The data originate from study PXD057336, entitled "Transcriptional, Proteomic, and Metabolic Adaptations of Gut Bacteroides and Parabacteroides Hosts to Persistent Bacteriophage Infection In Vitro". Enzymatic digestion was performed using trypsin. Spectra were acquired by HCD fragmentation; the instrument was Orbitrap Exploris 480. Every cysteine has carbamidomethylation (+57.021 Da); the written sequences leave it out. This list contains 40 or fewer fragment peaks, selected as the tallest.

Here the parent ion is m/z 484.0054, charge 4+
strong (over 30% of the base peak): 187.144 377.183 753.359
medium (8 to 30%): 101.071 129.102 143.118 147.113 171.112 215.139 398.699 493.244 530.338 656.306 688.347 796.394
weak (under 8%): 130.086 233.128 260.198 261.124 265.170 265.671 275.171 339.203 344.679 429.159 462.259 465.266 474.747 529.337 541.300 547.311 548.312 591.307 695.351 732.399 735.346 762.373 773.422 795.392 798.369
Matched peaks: 129.102 [y1-H2O]; 147.113 [y1]; 101.071 [immonium Q]; 688.347 [y6]; 260.198 [y2]; 465.266 [b8^2]; 591.307 [y5]; 344.679 [y6^2]; 462.259 [y4]; 130.086 [y1-NH3]
Match: LLHVEHVTSTQPESDIK
Match confidence: 0.90
Other possibilities: nothing close
Bonds covered: 6 of 16